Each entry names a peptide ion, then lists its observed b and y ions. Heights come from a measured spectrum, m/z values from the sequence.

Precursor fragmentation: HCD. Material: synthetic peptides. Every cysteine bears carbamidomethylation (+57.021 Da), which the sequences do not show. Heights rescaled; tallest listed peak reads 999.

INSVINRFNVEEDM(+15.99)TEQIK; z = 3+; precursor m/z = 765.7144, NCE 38
#1 [228.134]=999 [b2+]
#2 [147.113]=845 [y1+]
#3 [260.197]=535 [y2+]
#4 [315.166]=462 [b3+]
#5 [618.346]=338 [y5+]
#6 [765.381]=323 [y6+]
#7 [388.255]=271 [y3+]
#8 [517.298]=263 [y4+]
#9 [941.454]=167 [y15++]
#10 [1058.574]=158 [b9+]
#11 [1009.451]=118 [y8+]
#12 [880.408]=103 [y7+]

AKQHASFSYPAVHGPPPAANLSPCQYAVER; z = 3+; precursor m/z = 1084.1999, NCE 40
#1 [110.071]=999 [Imm-H]
#2 [1022.472]=443 [y8+]
#3 [1109.504]=311 [y9+]
#4 [175.119]=289 [y1+]
#5 [836.909]=251 [y15++]
#6 [1575.758]=238 [y14+]
#7 [1672.811]=233 [y15+]
#8 [200.139]=187 [b2+]
#9 [328.198]=167 [b3+]
#10 [465.257]=161 [b4+]
#11 [1222.589]=142 [y10+]
#12 [474.267]=136 [y4+]
#13 [1336.631]=136 [y11+]
#14 [1020.490]=130 [b9+]
#15 [1407.669]=115 [y12+]
#16 [536.294]=115 [b5+]
#17 [637.330]=113 [y5+]
#18 [1826.885]=113 [y17+]
#19 [1287.648]=97 [b12+]
#20 [1769.864]=93 [y16+]
#21 [765.389]=73 [y6+]
#22 [1188.580]=71 [b11+]
#23 [770.394]=66 [b7+]
#24 [857.426]=65 [b8+]
#25 [403.230]=62 [y3+]
#26 [925.420]=61 [y7+]
#27 [594.793]=57 [b11++]
#28 [1478.706]=52 [y13+]
#29 [885.436]=52 [y16++]
#30 [304.162]=47 [y2+]
#31 [838.421]=47 [b16++]
#32 [788.383]=37 [y14++]

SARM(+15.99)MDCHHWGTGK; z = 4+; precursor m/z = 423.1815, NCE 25
#1 [511.217]=999 [y12+++]
#2 [534.896]=973 [y13+++]
#3 [549.233]=916 [y9++]
#4 [491.719]=859 [y8++]
#5 [328.149]=585 [y8+++]
#6 [362.203]=488 [y4+]
#7 [548.283]=414 [y5+]
#8 [343.174]=355 [y6++]
#9 [571.718]=355 [b9++]
#10 [411.704]=333 [y7++]
#11 [708.280]=308 [b6+]
#12 [614.753]=233 [y10++]
#13 [159.076]=220 [b2+]
#14 [685.342]=218 [y6+]
#15 [231.610]=212 [b4++]
#16 [462.213]=211 [b4+]
#17 [315.178]=193 [b3+]
#18 [354.644]=164 [b6++]
#19 [147.113]=151 [y1+]
#20 [204.134]=143 [y2+]
#21 [274.645]=138 [y5++]
#22 [515.204]=135 [b13+++]
#23 [305.182]=121 [y3+]
#24 [693.268]=96 [b11++]
#25 [503.189]=94 [b8++]
#26 [443.508]=93 [b10+++]
#27 [1005.370]=91 [b8+]
#28 [381.481]=76 [b9+++]
#29 [593.253]=72 [b5+]
#30 [366.491]=56 [y9+++]
#31 [158.092]=54 [b3++]
#32 [822.401]=53 [y7+]
#33 [462.515]=49 [b11+++]
#34 [274.805]=47 [y7+++]
#35 [868.311]=38 [b7+]
#36 [496.197]=36 [b12+++]
#37 [688.271]=32 [y11++]
#38 [664.758]=30 [b10++]
#39 [297.130]=25 [b5++]
#40 [434.659]=21 [b7++]

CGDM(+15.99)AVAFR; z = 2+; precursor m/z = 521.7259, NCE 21
#1 [393.224]=999 [y3+]
#2 [563.330]=390 [y5+]
#3 [492.293]=362 [y4+]
#4 [650.227]=319 [b6+]
#5 [175.119]=268 [y1+]
#6 [825.392]=249 [y7+]
#7 [333.086]=240 [b3+]
#8 [322.187]=227 [y2+]
#9 [218.059]=214 [b2+]
#10 [480.122]=184 [b4+]
#11 [551.159]=179 [b5+]
#12 [710.365]=174 [y6+]
#13 [882.414]=163 [y8+]
#14 [413.200]=113 [y7++]
#15 [721.264]=109 [b7+]
#16 [868.333]=36 [b8+]

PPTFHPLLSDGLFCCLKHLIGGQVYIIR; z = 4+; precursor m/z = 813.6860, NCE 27
#1 [905.520]=999 [y8+]
#2 [783.745]=684 [y20+++]
#3 [452.258]=657 [b8++]
#4 [395.716]=618 [b7++]
#5 [745.380]=585 [b19+++]
#6 [580.288]=559 [b5+]
#7 [989.032]=557 [y16++]
#8 [915.497]=527 [y15++]
#9 [891.485]=489 [y23+++]
#10 [1018.604]=450 [y9+]
#11 [581.798]=440 [b11++]
#12 [638.340]=429 [b12++]
#13 [553.287]=422 [b10++]
#14 [783.075]=396 [b20+++]
#15 [564.350]=380 [y4+]
#16 [175.119]=363 [y1+]
#17 [659.690]=315 [y16+++]
#18 [707.685]=297 [b18+++]
#19 [1175.114]=283 [y20++]
#20 [848.499]=256 [y7+]
#21 [1105.568]=238 [b10+]
#22 [821.440]=224 [y21+++]
#23 [1231.656]=220 [y21++]
#24 [716.392]=198 [y18+++]
#25 [802.082]=195 [b21+++]
#26 [990.541]=186 [b9+]
#27 [1275.673]=169 [b12+]
#28 [339.174]=165 [b6++]
#29 [992.495]=163 [b17++]
#30 [495.774]=160 [b9++]
#31 [401.287]=141 [y3+]
#32 [288.203]=130 [y2+]
#33 [863.775]=128 [b23+++]
#34 [634.877]=128 [y11++]
#35 [663.419]=123 [y5+]
#36 [453.264]=75 [y8++]